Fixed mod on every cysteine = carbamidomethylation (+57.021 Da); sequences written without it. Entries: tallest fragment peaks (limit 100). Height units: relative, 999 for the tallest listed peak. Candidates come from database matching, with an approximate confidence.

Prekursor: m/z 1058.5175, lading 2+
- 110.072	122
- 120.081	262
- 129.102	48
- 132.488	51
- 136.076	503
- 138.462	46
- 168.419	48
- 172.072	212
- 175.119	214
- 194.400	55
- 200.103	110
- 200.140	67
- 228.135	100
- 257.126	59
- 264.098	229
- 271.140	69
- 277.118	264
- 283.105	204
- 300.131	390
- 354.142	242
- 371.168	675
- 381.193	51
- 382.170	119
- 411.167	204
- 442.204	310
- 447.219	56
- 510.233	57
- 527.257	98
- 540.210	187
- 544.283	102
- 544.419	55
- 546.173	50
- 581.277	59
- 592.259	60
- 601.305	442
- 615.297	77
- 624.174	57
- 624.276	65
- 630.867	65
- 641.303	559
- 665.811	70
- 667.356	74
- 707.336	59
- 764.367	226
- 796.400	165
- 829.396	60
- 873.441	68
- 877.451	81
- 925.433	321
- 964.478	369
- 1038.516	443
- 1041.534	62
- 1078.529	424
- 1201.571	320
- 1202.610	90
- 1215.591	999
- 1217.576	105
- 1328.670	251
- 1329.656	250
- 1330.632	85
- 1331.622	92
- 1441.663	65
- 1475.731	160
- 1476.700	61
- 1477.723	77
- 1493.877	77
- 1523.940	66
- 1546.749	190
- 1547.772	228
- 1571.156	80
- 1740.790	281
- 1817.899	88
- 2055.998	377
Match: [Carbamyl]-QQAAQAFIHNSLYGPGTNR (good)
Modified residues: carbamylation on the N-terminus
Elemental formula: C91H138N30O29
Theoretical neutral mass: 2115.0246 Da
Mass error: -2.0 ppm
Source protein: U3 small nucleolar RNA-associated protein NOL7 (NOL7, Q9UMY1)
Measured neutral mass: 2115.020 Da
Order not fixed by the main ion series: Q5-A6, P15-N18
Matched peaks: 110.072 (immonium H) | 120.081 (immonium F) | 136.076 (immonium Y) | 172.072 (b1) | 175.119 (y1) | 200.103 (int QA) | 271.140 (int QAA) | 283.105 (b2-NH3) | 300.131 (b2) | 354.142 (b3-NH3) | 371.168 (b3) | 442.204 (b4) | 527.257 (y5-NH3) | 544.283 (y5) | 601.305 (y6) | 624.276 (b6-NH3) | 641.303 (b6) | 764.367 (y7) | 873.441 (y16++) | 877.451 (y8) | 964.478 (y9) | 1038.516 (b9) | 1078.529 (y10) | 1215.591 (y11) | 1328.670 (y12) | 1475.731 (y13)

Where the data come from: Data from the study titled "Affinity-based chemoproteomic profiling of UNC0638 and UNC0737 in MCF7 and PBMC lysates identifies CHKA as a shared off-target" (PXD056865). The sample is from Homo sapiens. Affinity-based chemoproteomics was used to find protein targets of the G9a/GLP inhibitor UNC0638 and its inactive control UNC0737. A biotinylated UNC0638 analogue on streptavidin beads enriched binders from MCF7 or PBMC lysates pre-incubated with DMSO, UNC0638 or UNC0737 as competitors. The sample: strain: MCF7; material: whole cell lysate; extract: affinity pull-down on immobilised UNC0965 (biotinylated UNC0638). Protein digestion was performed with trypsin. Acquisition instrument: Q Exactive. Fragments with a clear isotope pattern were recalculated as singly charged ions.